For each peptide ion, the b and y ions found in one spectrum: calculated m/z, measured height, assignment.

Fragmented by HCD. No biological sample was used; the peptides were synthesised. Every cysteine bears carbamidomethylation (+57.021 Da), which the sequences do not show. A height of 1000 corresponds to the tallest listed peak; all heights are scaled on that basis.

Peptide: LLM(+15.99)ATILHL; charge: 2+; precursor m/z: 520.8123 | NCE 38
132.102 Th / 20 = y1, 227.175 Th / 240 = b2, 269.161 Th / 1000 = y2, 374.211 Th / 80 = b3, 382.245 Th / 290 = y3,
407.728 Th / 30 = y7++, 495.329 Th / 80 = y4, 546.296 Th / 70 = b5, 596.377 Th / 130 = y5, 659.380 Th / 20 = b6,
667.414 Th / 210 = y6, 814.449 Th / 180 = y7, 927.533 Th / 30 = y8

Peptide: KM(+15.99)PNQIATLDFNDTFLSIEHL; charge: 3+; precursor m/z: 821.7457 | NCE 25
132.102 Th / 125 = y1, 269.161 Th / 375 = y2, 276.138 Th / 188 = b2, 364.692 Th / 312 = b6++, 398.203 Th / 312 = y3,
400.210 Th / 250 = b7++, 450.734 Th / 375 = b8++, 511.287 Th / 375 = y4, 564.790 Th / 375 = b10++, 598.320 Th / 1000 = y5,
615.292 Th / 312 = b5, 638.324 Th / 188 = b11++, 668.333 Th / 62 = y11++, 711.404 Th / 938 = y6, 728.376 Th / 375 = b6,
752.859 Th / 250 = b13++, 782.388 Th / 125 = y13++, 799.413 Th / 562 = b7, 803.383 Th / 312 = b14++, 832.912 Th / 125 = y14++,
858.472 Th / 750 = y7, 868.430 Th / 250 = y15++, 876.917 Th / 125 = b15++, 900.461 Th / 375 = b8, 933.459 Th / 62 = b16++,
959.520 Th / 438 = y8, 1013.545 Th / 188 = b9, 1074.547 Th / 375 = y9, 1128.572 Th / 375 = b10, 1188.589 Th / 438 = y10,
1335.658 Th / 188 = y11, 1450.685 Th / 188 = y12

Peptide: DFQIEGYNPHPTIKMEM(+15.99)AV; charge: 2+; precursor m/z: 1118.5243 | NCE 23
391.161 Th / 667 = b3, 1024.466 Th / 667 = b17++, 1035.521 Th / 667 = y9, 1059.985 Th / 1000 = b18++, 1061.011 Th / 667 = y18++,
1201.527 Th / 667 = b10, 1269.633 Th / 333 = y11

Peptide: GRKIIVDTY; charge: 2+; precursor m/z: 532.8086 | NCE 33
182.081 Th / 670 = y1, 214.130 Th / 50 = b2, 283.129 Th / 590 = y2, 284.700 Th / 40 = b5++, 334.234 Th / 100 = b6++,
342.225 Th / 100 = b3, 391.748 Th / 260 = b7++, 398.156 Th / 40 = y3, 442.272 Th / 190 = b8++, 455.309 Th / 190 = b4,
497.224 Th / 10 = y4, 568.393 Th / 480 = b5, 667.461 Th / 730 = b6, 782.488 Th / 1000 = b7, 883.536 Th / 220 = b8

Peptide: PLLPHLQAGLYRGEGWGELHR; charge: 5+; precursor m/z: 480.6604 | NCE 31
156.593 Th / 250 = y2++, 175.119 Th / 560 = y1, 211.144 Th / 590 = b2, 213.135 Th / 400 = y3++, 277.656 Th / 30 = y4++,
279.674 Th / 340 = b5++, 306.167 Th / 280 = y5++, 312.178 Th / 1000 = y2, 324.228 Th / 210 = b3, 336.216 Th / 70 = b6++,
399.206 Th / 30 = y6++, 400.245 Th / 120 = b7++, 421.281 Th / 160 = b4, 425.262 Th / 950 = y3, 427.717 Th / 30 = y7++,
435.763 Th / 60 = b8++, 515.956 Th / 30 = b14+++, 534.271 Th / 70 = y14+++, 534.963 Th / 130 = b15+++, 554.305 Th / 410 = y4,
558.340 Th / 230 = b5, 596.990 Th / 30 = b16+++, 611.326 Th / 980 = y5, 614.652 Th / 30 = y16+++, 615.997 Th / 40 = b17+++,
660.338 Th / 280 = y17+++, 680.331 Th / 210 = y11++, 692.689 Th / 330 = y18+++, 730.384 Th / 30 = y19+++, 736.873 Th / 100 = y12++,
765.384 Th / 410 = y13++, 800.903 Th / 570 = y14++, 854.427 Th / 60 = y7, 864.932 Th / 310 = y15++, 921.474 Th / 280 = y16++,
923.492 Th / 140 = b17++

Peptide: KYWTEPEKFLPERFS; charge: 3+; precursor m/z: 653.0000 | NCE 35
106.050 Th / 20 = y1, 292.166 Th / 70 = b2, 318.161 Th / 90 = y5++, 409.219 Th / 80 = y3, 478.245 Th / 50 = b3,
512.285 Th / 50 = y8++, 538.262 Th / 40 = y4, 605.301 Th / 60 = b9++, 625.332 Th / 120 = y10++, 635.315 Th / 1000 = y5,
708.335 Th / 130 = b5, 740.378 Th / 40 = y12++, 748.399 Th / 320 = y6, 833.417 Th / 100 = y13++, 895.467 Th / 380 = y7,
914.949 Th / 60 = y14++, 934.430 Th / 90 = b7, 1023.562 Th / 90 = y8, 1062.526 Th / 40 = b8, 1152.605 Th / 30 = y9,
1249.658 Th / 140 = y10

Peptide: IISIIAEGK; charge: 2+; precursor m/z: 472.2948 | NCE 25
204.134 Th / 20 = y2, 227.175 Th / 250 = b2, 314.207 Th / 40 = b3, 333.177 Th / 20 = y3, 404.214 Th / 50 = y4,
517.298 Th / 100 = y5, 630.382 Th / 60 = y6, 717.414 Th / 1000 = y7, 830.498 Th / 90 = y8

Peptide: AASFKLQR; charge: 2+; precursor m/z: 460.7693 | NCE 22
143.081 Th / 150 = b2, 175.119 Th / 70 = y1, 230.114 Th / 100 = b3, 272.682 Th / 30 = y4++, 303.178 Th / 70 = y2,
346.216 Th / 140 = y5++, 377.182 Th / 30 = b4, 389.732 Th / 1000 = y6++, 416.262 Th / 290 = y3, 425.251 Th / 340 = y7++,
505.277 Th / 20 = b5, 544.357 Th / 290 = y4, 618.361 Th / 40 = b6, 691.425 Th / 200 = y5, 746.420 Th / 50 = b7,
778.457 Th / 400 = y6, 849.494 Th / 20 = y7

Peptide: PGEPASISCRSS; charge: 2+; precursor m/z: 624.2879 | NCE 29
106.050 Th / 30 = y1, 155.081 Th / 350 = b2, 193.082 Th / 10 = y2, 284.124 Th / 1000 = b3, 349.183 Th / 20 = y3,
355.169 Th / 10 = y6++, 381.177 Th / 50 = b4, 452.214 Th / 60 = b5, 482.729 Th / 400 = y9++, 509.214 Th / 60 = y4,
528.251 Th / 30 = b10++, 539.246 Th / 20 = b6, 547.251 Th / 30 = y10++, 571.767 Th / 40 = b11++, 596.246 Th / 310 = y5,
652.330 Th / 30 = b7, 709.330 Th / 120 = y6, 796.362 Th / 230 = y7, 867.399 Th / 130 = y8, 964.452 Th / 1000 = y9,
1093.494 Th / 60 = y10, 1150.516 Th / 180 = y11

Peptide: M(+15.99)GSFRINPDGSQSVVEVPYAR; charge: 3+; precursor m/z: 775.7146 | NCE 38
175.119 Th / 460 = y1, 205.064 Th / 190 = b2, 246.156 Th / 80 = y2, 253.640 Th / 40 = y4++, 292.096 Th / 60 = b3,
409.219 Th / 60 = y3, 411.700 Th / 70 = b7++, 460.226 Th / 20 = b8++, 506.272 Th / 1000 = y4, 517.740 Th / 30 = b9++,
546.251 Th / 40 = b10++, 589.767 Th / 50 = b11++, 595.266 Th / 150 = b5, 605.341 Th / 720 = y5, 708.350 Th / 90 = b6,
734.383 Th / 690 = y6, 809.397 Th / 20 = y15++, 822.393 Th / 620 = b7, 833.452 Th / 1000 = y7, 932.520 Th / 290 = y8,
1019.552 Th / 410 = y9, 1034.472 Th / 150 = b9, 1091.494 Th / 80 = b10, 1147.611 Th / 50 = y10, 1178.526 Th / 80 = b11,
1234.643 Th / 40 = y11, 1291.664 Th / 30 = y12